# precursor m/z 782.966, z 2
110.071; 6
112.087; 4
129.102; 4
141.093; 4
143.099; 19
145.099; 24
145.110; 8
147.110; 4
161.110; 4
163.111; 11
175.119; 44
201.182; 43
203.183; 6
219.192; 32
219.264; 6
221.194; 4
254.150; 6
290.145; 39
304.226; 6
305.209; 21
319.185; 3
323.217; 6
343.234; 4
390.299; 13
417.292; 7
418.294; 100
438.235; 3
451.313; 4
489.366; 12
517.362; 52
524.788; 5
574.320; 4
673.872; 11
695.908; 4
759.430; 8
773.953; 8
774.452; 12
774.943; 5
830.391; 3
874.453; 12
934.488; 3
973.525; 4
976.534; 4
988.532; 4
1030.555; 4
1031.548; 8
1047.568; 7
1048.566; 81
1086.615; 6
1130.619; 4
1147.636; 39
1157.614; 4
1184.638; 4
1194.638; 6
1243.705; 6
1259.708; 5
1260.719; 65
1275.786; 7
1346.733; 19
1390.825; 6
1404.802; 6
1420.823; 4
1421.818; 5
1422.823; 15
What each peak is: 112.09 -> R-17 immonium; 175.12 -> y1; 290.15 -> y2; 390.30 -> a1; 418.29 -> b1; 489.37 -> a2; 517.36 -> b2; 524.79 -> y6(2+); 574.32 -> y7(2+); 695.91 -> b7(2+); 759.43 -> int. PNK[iTRAQ8plex]D; 773.95 -> precursor-18(2+); 774.45 -> precursor-17(2+); 874.45 -> int. PNK[iTRAQ8plex]DD; 934.49 -> y5-17; 1030.56 -> y6-18; 1031.55 -> y6-17; 1048.57 -> y6; 1130.62 -> y7-17; 1147.64 -> y7; 1275.79 -> b6; 1390.83 -> b7
Best candidate: [iTRAQ8plex]-LVPNK[iTRAQ8plex]DDR 0.65

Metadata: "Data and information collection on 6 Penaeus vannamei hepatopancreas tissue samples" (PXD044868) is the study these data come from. The sample under study is from Penaeus vannamei. Sample conditions: material: hepatopancreas; treatment: white spot syndrome virus infection; time: 12 h post infection. Proteins were cut into peptides with trypsin. For these measurements the instrument was Q Exactive HF.